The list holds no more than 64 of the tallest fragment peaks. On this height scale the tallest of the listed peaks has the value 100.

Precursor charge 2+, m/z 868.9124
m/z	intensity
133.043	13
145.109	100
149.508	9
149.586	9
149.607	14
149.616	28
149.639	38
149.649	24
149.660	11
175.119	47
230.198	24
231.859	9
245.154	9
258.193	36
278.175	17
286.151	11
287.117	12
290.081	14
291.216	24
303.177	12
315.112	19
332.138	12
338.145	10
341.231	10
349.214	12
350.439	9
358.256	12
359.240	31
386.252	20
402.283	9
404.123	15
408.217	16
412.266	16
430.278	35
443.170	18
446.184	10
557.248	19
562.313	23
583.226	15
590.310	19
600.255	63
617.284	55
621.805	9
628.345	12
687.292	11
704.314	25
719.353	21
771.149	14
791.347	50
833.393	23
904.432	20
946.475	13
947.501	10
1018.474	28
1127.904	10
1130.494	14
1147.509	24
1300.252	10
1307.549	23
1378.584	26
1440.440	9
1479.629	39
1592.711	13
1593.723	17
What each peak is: cleaved tag = 145.11, y5-NH3 = 600.26, y5 = 617.28, y7 = 791.35, y1 = 175.12, y13 = 1479.63, b1 = 258.19, b3 = 430.28, b2 = 359.24, y9 = 1018.47, y12 = 1378.58, y6 = 704.31, y10 = 1147.51, a1 = 230.20, b6 = 833.39, a4 = 562.31, y11 = 1307.55, b5 = 719.35, y8 = 904.43, internal-PGC[Carbamidomethyl] = 315.11, b4 = 590.31, internal-PGC[Carbamidomethyl]Q = 443.17, b3-H2O = 412.27, internal-C[Carbamidomethyl]EN = 404.12, internal-C[Carbamidomethyl]E = 290.08, y10-NH3 = 1130.49, imm. C(cam) = 133.04, b7 = 946.48, y2 = 303.18, y2-NH3 = 286.15, y6-NH3 = 687.29, b2-H2O = 341.23, y3-NH3 = 446.18, a3 = 402.28
First choice: [iTRAQ4plex]-ITAC[Carbamidomethyl]ENLSSPGC[Carbamidomethyl]QR
Reliability: 99%
Molecular formula: C66[13C]3H117N22[15N]O25S2 | Calculated monoisotopic mass: 1735.8103 Da | Mass error: -0.1 ppm | Bond coverage: 11 of 13 | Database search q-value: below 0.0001 | Source protein: Coiled-coil domain-containing protein 81 (Ccdc81, Q9D5W4) | Protein positions: 289-302 | Protein's organism: Mus musculus | Measured neutral mass: 1735.810 Da | Stretches of unproven order: P10-C12

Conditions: The sample was obtained from Mus musculus. Sample details: material: sperm; itraq mix: Cmtm4 knockout and wild type. The proteins were cleaved with trypsin. MS instrument: Q Exactive.